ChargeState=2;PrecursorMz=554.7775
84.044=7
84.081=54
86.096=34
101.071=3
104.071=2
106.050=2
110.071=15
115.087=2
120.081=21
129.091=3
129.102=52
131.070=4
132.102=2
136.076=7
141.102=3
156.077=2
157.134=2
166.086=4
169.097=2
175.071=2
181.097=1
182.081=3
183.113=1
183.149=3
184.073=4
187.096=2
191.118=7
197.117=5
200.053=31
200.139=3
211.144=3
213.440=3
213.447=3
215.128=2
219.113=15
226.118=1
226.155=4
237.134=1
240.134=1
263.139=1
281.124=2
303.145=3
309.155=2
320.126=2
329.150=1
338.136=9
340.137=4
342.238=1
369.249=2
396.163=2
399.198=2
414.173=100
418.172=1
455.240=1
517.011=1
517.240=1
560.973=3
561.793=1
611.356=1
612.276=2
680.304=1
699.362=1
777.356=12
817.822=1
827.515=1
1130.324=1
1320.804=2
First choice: FALPYVDHF - 99%
Formula: C56H73N11O13; Calculated mass: 1107.5389 Da; Share of listed intensity explained: 26%; Bond coverage: 7 of 8; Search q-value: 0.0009; Species: Homo sapiens; Neutral mass: 1107.540 Da; Residues whose order the peaks leave open: F1-A2
Fragment ions:
- L/I immonium, 86.096
- H immonium, 110.071
- F immonium, 120.081
- Y immonium, 136.076
- y1, 166.086
- a2, 191.118
- b2, 219.113
- y2, 303.145
- y3, 418.172
- y4, 517.240
- internal PYVDH, 612.276
- y5, 680.304
- y6, 777.356

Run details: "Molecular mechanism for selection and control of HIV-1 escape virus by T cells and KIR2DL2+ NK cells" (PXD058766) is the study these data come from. Organisms in this study: Homo sapiens and Human immunodeficiency virus 1. Sample conditions: strain: CD4.221-C*12:02; material: B lymphoblastoid cells; treatment: HIV-1 NL4-3 PolV472A infection; genotype: virus Pol V472A mutant; time: 3 days post infection; extract: HLA class I peptides (W6/32 immunoprecipitation); fraction: even fraction pool. Prep note: protease digestion skipped. Mass spectrometer used: Q Exactive HF.